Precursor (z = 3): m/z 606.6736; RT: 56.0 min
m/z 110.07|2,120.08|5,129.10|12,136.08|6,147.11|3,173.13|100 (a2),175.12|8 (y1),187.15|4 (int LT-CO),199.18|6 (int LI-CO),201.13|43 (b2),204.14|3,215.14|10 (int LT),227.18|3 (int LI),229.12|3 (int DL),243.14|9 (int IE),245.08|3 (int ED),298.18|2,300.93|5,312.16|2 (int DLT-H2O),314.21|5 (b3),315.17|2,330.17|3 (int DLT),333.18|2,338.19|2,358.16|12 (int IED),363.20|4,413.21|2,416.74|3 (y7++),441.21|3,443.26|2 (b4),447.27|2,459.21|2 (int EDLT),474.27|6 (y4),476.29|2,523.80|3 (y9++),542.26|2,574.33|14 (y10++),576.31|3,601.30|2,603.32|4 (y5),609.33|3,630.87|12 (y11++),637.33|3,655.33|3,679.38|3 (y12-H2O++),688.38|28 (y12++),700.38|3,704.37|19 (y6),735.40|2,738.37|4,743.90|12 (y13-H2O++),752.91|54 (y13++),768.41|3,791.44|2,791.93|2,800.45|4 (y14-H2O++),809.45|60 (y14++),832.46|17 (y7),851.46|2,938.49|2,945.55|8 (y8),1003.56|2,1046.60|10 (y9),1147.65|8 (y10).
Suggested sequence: SLIEDLTTLKTEAVER
Est. probability: 0.99
PTMs: none; Chemical formula: C78H136N20O29; Precursor error: +11.4 ppm; Backbone bonds with an ion: 12 of 15; Protein match: Phenylalanine--tRNA ligase alpha subunit (pheS, A0AB35FXA9); Species: Leuconostoc gelidum; Observed mass: 1816.999 Da

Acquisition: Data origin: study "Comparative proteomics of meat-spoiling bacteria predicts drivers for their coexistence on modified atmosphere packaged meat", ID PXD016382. The sample: material: bacterial cells; medium: meat simulation medium; time: exponential growth phase. The proteins had been digested by trypsin. Instrument = Q Exactive HF-X; fragmentation = HCD.